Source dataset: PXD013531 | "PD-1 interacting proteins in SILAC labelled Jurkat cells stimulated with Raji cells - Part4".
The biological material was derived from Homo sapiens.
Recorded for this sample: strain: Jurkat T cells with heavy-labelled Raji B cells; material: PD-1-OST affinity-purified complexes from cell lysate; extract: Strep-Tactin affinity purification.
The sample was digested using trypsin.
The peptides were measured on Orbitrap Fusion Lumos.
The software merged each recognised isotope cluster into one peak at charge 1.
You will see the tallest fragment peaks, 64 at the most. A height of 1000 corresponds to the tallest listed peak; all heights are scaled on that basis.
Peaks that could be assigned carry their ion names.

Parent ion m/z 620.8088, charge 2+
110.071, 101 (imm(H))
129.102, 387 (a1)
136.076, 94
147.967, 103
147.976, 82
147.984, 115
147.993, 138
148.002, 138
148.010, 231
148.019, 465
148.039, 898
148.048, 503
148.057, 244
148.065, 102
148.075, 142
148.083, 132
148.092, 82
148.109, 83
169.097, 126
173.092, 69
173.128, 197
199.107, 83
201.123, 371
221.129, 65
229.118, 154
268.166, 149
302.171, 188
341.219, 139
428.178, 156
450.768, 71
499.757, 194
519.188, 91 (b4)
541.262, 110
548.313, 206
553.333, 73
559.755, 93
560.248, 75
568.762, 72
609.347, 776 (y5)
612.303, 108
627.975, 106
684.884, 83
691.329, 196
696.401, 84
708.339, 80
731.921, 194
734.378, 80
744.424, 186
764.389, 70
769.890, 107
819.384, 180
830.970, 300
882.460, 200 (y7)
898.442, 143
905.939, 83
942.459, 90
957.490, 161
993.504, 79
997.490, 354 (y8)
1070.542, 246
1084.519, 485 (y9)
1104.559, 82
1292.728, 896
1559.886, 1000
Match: [+57.0215]-VSDC[+57.0215]IPLSHR
Certainty: 80%
Runners-up: none close
Measured neutral mass: 1239.603 Da